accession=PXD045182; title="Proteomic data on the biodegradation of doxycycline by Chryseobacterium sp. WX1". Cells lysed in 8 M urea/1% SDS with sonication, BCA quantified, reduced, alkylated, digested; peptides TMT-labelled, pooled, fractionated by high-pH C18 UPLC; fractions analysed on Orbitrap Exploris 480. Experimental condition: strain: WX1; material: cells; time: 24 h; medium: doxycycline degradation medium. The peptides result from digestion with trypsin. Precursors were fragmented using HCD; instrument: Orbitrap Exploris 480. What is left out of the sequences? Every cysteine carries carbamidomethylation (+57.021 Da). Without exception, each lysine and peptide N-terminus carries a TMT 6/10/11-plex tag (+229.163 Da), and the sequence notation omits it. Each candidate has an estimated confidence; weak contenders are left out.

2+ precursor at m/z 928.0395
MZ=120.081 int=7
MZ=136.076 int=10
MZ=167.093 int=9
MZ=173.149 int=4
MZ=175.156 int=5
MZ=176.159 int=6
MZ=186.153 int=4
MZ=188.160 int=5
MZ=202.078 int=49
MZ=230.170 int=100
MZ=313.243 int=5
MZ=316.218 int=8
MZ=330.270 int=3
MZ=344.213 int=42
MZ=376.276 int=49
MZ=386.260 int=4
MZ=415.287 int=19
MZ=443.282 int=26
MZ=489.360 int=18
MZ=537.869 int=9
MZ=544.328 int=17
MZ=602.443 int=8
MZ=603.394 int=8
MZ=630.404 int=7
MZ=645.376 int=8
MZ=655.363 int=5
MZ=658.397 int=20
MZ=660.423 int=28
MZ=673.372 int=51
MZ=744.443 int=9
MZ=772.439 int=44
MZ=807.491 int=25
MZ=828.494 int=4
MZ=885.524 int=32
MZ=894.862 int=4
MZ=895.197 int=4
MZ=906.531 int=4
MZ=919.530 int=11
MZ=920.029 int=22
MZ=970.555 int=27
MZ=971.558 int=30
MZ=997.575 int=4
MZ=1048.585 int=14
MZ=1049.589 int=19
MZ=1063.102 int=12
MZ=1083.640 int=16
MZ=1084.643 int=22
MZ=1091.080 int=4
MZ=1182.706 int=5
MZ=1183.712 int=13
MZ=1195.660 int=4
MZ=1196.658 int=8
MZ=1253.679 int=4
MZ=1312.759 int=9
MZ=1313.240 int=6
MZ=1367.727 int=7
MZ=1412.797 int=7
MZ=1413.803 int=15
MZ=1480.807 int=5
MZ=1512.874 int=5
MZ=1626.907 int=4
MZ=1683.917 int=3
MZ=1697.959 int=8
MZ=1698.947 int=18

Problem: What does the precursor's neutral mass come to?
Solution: Take the m/z, subtract 1.00728, multiply what remains by 2, and you get 1854.064 Da.

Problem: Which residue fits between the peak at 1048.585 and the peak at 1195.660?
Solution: Observed 147.075, residue mass 147.068, matched to phenylalanine (F).

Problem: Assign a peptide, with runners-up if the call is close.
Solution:
1. NVTEVIYFGNLK (prob. 99%)

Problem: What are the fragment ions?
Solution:
y1 376.276
y2 489.360
y4 660.423
y5 807.491
y6 970.555
y7 1083.640
y8 1182.706
y10 1412.797
b1 344.213
b2 443.282
b3 544.328
b4 673.372
b5 772.439
b6 885.524
b7 1048.585
b8 1195.660
b4-H2O 655.363
a1 316.218
a2 415.287
a4 645.376
a5 744.443
precursor-NH3++ 919.530
imm. F 120.081
imm. Y 136.076
intact tag 230.170
precursor-NH3++ isotope 920.029
y6 isotope 971.558